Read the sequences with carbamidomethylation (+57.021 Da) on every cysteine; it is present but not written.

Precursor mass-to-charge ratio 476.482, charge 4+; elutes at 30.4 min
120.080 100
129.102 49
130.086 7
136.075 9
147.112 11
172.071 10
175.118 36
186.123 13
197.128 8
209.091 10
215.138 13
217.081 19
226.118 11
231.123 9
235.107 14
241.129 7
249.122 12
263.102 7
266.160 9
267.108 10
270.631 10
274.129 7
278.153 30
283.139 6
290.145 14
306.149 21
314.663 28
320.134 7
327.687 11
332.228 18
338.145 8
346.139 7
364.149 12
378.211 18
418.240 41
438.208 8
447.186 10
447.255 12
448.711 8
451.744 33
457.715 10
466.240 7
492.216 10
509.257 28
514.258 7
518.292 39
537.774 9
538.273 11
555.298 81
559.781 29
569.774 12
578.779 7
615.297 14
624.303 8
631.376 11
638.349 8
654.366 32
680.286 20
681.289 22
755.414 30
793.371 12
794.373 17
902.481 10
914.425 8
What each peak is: 120.080 = imm F, 175.118 = y1, 217.081 = internal-TD, 235.107 = internal-DF-CO, 249.122 = internal-FT, 263.102 = internal-DF, 266.160 = internal-HK, 267.108 = internal-HE, 278.153 = y4^2+, 290.145 = y2, 320.134 = internal-HEA-H2O, 327.687 = y5^2+, 338.145 = internal-HEA, 346.139 = internal-TDF-H2O, 364.149 = internal-TDF, 378.211 = y6^2+, 418.240 = y3, 438.208 = b3, 451.744 = y7^2+, 492.216 = b4-NH3, 509.257 = y8^2+, 538.273 = y4-NH3, 555.298 = y4, 559.781 = y9^2+, 615.297 = y10-H2O^2+, 624.303 = y10^2+, 654.366 = y5, 755.414 = y6, 902.481 = y7
Interpretation: (+43.01)-KHEAFETDFTVHKDR (secure, 99%)
Mods: carbamylation on the N-terminus | Matched intensity: 58% | Residues whose order the peaks leave open: K1-E3, A4-F5
Probable second peptide in the scan: SSDKFDIIADGKK [z=3] - 147.112 = y1, 332.228 = y3, 447.255 = y4, 518.292 = y5, 631.376 = y6, 680.286 = b6, 793.371 = b7

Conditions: Source species: Homo sapiens. The sample: clinical group: histologically normal; time: fetal; material: heart; extract: basic reversed-phase peptide fractionation; method: basic reversed-phase fractionation, LTQ Orbitrap Elite; fraction: 29. enzyme=trypsin. How were the ions fragmented? By HCD.